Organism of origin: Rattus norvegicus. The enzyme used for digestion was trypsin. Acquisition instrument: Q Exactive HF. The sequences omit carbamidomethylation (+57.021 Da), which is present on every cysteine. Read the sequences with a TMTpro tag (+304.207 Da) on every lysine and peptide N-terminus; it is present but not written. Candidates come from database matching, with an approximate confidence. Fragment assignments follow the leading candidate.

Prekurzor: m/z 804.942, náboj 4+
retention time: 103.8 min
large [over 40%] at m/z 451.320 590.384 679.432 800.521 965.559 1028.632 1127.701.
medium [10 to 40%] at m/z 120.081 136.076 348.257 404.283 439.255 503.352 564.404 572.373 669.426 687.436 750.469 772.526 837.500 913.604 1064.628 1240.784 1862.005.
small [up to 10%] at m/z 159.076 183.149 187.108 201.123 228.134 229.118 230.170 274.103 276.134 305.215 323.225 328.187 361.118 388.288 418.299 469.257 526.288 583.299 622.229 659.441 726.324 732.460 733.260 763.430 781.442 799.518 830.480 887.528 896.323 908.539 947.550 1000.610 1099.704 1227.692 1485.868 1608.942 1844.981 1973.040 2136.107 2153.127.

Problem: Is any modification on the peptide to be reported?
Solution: No.

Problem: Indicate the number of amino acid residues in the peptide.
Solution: Its length is 24 residues.

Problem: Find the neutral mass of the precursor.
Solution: First m/z − 1.00728, then × 4: 3215.739 Da.

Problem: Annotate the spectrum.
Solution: y1 +K = 451.320, y2 +L = 564.404, y3 +D = 679.432, y4 +A = 750.469, y5 +S = 837.500, y6 +A = 908.539, y7 +G = 965.559, y8 +V = 1064.628, y9 +Y = 1227.692, b1 +V = 404.283, b2 +V = 503.352, b3 +S = 590.384, b4 +P = 687.436, b5 +I = 800.521, b6 +I = 913.604, b7 +D = 1028.632, b8 +V = 1127.701, b9 +I = 1240.784, b11 +NM = 1485.868, b14 +DNF = 1862.005, b16 +QY = 2153.127, y4-H2O = 732.460, y7-H2O = 947.550, b3-H2O = 572.373, b4-H2O = 669.426, b14-NH3 = 1844.981, b15-NH3 = 1973.040, b16-NH3 = 2136.107, a4 = 659.441, a5 = 772.526, a8 = 1099.704, int AS = 159.076, int VS = 187.108, int ID-CO = 201.123, int IN = 228.134, int ID = 229.118, int SAD = 274.103, int FQ = 276.134, int IDV = 328.187, int NMD = 361.118, int PIID = 439.255, Imm-F = 120.081, Imm-Y = 136.076, cleaved tag = 305.215

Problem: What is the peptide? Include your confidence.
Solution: VVSPIIDVINMDNFQYVGASADLK, 99%

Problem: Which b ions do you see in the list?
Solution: b1, b2, b3, b4, b5, b6, b7, b8, b9, b11, b14 and b16.

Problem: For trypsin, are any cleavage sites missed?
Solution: Count: 0.

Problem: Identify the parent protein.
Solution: Polypeptide N-acetylgalactosaminyltransferase (Galnt2, D3ZFD2), residues 325 to 348.